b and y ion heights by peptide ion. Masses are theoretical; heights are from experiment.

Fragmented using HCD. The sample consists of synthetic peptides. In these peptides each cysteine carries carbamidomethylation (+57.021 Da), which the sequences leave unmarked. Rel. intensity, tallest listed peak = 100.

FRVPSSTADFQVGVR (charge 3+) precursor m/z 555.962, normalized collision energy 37
175.119 : 64 = y1+
274.187 : 4 = y2+
294.169 : 3 = b5++
304.177 : 19 = b2+
331.209 : 81 = y3+
388.208 : 4 = b7++
403.245 : 24 = b3+
430.277 : 100 = y4+
558.336 : 74 = y5+
587.330 : 34 = b5+
674.362 : 31 = b6+
705.404 : 71 = y6+
775.410 : 23 = b7+
820.431 : 79 = y7+
846.447 : 12 = b8+
891.468 : 32 = y8+
961.474 : 83 = b9+
992.516 : 4 = y9+
1108.542 : 5 = b10+
1236.601 : 4 = b11+

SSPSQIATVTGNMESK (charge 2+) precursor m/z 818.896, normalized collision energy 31
147.113 : 13 = y1+
234.145 : 6 = y2+
363.187 : 4 = y3+
487.215 : 6 = b5+
494.228 : 4 = y4+
600.299 : 4 = b6+
608.271 : 6 = y5+
665.292 : 24 = y6+
731.864 : 27 = y14++
766.340 : 55 = y7+
865.408 : 24 = y8+
966.456 : 58 = y9+
1037.493 : 100 = y10+
1150.577 : 40 = y11+

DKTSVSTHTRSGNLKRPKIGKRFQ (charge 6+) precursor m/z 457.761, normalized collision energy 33
147.076 : 26 = y1+
244.129 : 33 = b2+
286.143 : 4 = b8+++
289.674 : 2 = y4++
294.145 : 4 = y2+
309.658 : 3 = b6++
318.185 : 12 = y5++
345.177 : 30 = b3+
374.727 : 8 = y6++
432.209 : 81 = b4+
450.246 : 9 = y3+
457.630 : 4 = y11+++
487.301 : 9 = y8++
531.277 : 15 = b5+
543.662 : 5 = y14+++
565.351 : 6 = y9++
578.341 : 33 = y4+
595.695 : 8 = y15+++
629.378 : 100 = y16+++
635.362 : 24 = y5+
675.064 : 85 = y17+++
685.941 : 6 = y11++
708.747 : 17 = y18+++
737.758 : 47 = y19+++
742.962 : 3 = y12++
748.446 : 5 = y6+
771.473 : 4 = y13++
814.989 : 4 = y14++
973.594 : 4 = y8+

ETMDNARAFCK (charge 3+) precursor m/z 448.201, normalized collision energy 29
147.113 : 12 = y1+
231.098 : 2 = b2+
307.143 : 12 = y2+
341.179 : 3 = y5++
376.697 : 11 = y6++
433.719 : 35 = y7++
454.212 : 3 = y3+
491.232 : 100 = y8++
525.249 : 4 = y4+
556.752 : 61 = y9++
607.276 : 7 = y10++
681.350 : 3 = y5+
752.387 : 3 = y6+
866.430 : 4 = y7+
981.457 : 6 = y8+

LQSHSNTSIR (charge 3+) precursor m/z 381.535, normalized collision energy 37
175.119 : 46 = y1+
242.150 : 2 = b2+
288.203 : 8 = y2+
375.235 : 19 = y3+
407.712 : 11 = y7++
451.228 : 3 = y8++
476.283 : 18 = y4+
590.326 : 31 = y5+
677.358 : 100 = y6+
814.417 : 15 = y7+
901.449 : 3 = y8+

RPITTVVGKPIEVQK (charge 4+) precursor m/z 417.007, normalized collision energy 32
147.113 : 15 = y1+
254.161 : 28 = b2+
275.171 : 10 = y2+
357.213 : 22 = y6++
367.245 : 38 = b3+
374.240 : 12 = y3+
412.753 : 2 = b8++
421.261 : 6 = y7++
449.771 : 11 = y8++
468.293 : 17 = b4+
499.306 : 29 = y9++
503.282 : 17 = y4+
548.840 : 5 = y10++
569.341 : 44 = b5+
599.364 : 2 = y11++
616.366 : 7 = y5+
668.409 : 13 = b6+
713.419 : 100 = y6+
841.514 : 4 = y7+
898.536 : 14 = y8+
997.604 : 4 = y9+

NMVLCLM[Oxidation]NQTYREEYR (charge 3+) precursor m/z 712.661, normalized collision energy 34
175.119 : 58 = y1+
246.091 : 100 = b2+
338.182 : 90 = y2+
345.159 : 70 = b3+
458.220 : 6 = y6++
467.225 : 9 = y3+
572.773 : 7 = y8++
596.267 : 13 = y4+
629.794 : 19 = y9++
703.312 : 15 = y10++
759.854 : 18 = y11++
839.869 : 32 = y12++
896.411 : 61 = y13++
945.945 : 34 = y14++
1016.480 : 7 = y7+

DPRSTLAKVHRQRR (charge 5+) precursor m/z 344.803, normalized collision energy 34
175.119 : 100 = y1+
251.484 : 3 = y5+++
284.507 : 7 = y6+++
308.194 : 2 = y4++
327.206 : 19 = y7+++
335.680 : 2 = b6++
350.885 : 83 = y8+++
376.723 : 19 = y5++
388.579 : 25 = y9+++
426.257 : 34 = y6++
451.272 : 3 = y11+++
490.305 : 22 = y7++
503.306 : 3 = y12+++
525.823 : 30 = y8++
557.268 : 2 = b5+
582.365 : 5 = y9++
670.352 : 5 = b6+

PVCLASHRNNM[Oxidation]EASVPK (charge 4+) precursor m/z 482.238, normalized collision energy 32
147.113 : 21 = y1+
197.128 : 16 = b2+
244.166 : 100 = y2+
251.155 : 6 = y5++
343.234 : 4 = y3+
357.159 : 16 = b3+
383.858 : 9 = b10+++
430.266 : 16 = y4+
432.869 : 18 = b11+++
433.547 : 10 = y11+++
461.240 : 5 = b8++
470.243 : 12 = b4+
475.884 : 34 = b12+++
486.237 : 4 = y13+++
499.563 : 19 = b13+++
501.303 : 14 = y5+
523.932 : 4 = y14+++
528.573 : 12 = b14+++
575.283 : 23 = b10++
577.275 : 41 = y15+++
581.288 : 12 = y10++
610.298 : 24 = y16+++
630.346 : 10 = y6+
648.800 : 9 = b11++
649.817 : 9 = y11++
693.333 : 14 = y12++
713.322 : 10 = b12++
728.852 : 16 = y13++
748.840 : 10 = b13++
785.394 : 8 = y14++
792.356 : 23 = b14++
865.409 : 5 = y15++

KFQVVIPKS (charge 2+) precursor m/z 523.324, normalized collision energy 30
106.050 : 4 = y1+
234.145 : 13 = y2+
276.171 : 7 = b2+
301.687 : 2 = b5++
331.198 : 91 = y3+
358.229 : 1 = b6++
385.742 : 1 = y7++
404.229 : 7 = b3+
444.282 : 13 = y4+
459.276 : 1 = y8++
470.803 : 2 = b8++
503.298 : 11 = b4+
543.350 : 5 = y5+
602.366 : 29 = b5+
642.419 : 7 = y6+
715.450 : 100 = b6+
770.477 : 11 = y7+
812.503 : 6 = b7+
917.545 : 13 = y8+

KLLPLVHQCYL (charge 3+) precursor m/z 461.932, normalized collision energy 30
132.102 : 69 = y1+
242.186 : 9 = b2+
283.207 : 1 = b5++
295.165 : 7 = y2+
355.270 : 32 = b3+
401.271 : 7 = b7++
452.323 : 10 = b4+
465.300 : 36 = b8++
545.315 : 100 = b9++
565.407 : 5 = b5+
626.847 : 12 = b10++
664.476 : 6 = b6+
720.313 : 1 = y5+
801.535 : 8 = b7+
929.593 : 3 = b8+

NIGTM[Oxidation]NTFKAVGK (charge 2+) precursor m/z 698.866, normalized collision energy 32
147.113 : 20 = y1+
204.134 : 100 = y2+
228.134 : 67 = b2+
285.156 : 6 = b3+
303.203 : 32 = y3+
374.240 : 32 = y4+
386.203 : 11 = b4+
502.335 : 21 = y5+
506.268 : 7 = y9++
556.792 : 15 = y10++
585.303 : 65 = y11++
641.845 : 27 = y12++
649.403 : 22 = y6+
750.451 : 16 = y7+
864.494 : 22 = y8+
1011.529 : 28 = y9+
1094.530 : 8 = b10+
1112.577 : 14 = y10+
1169.598 : 62 = y11+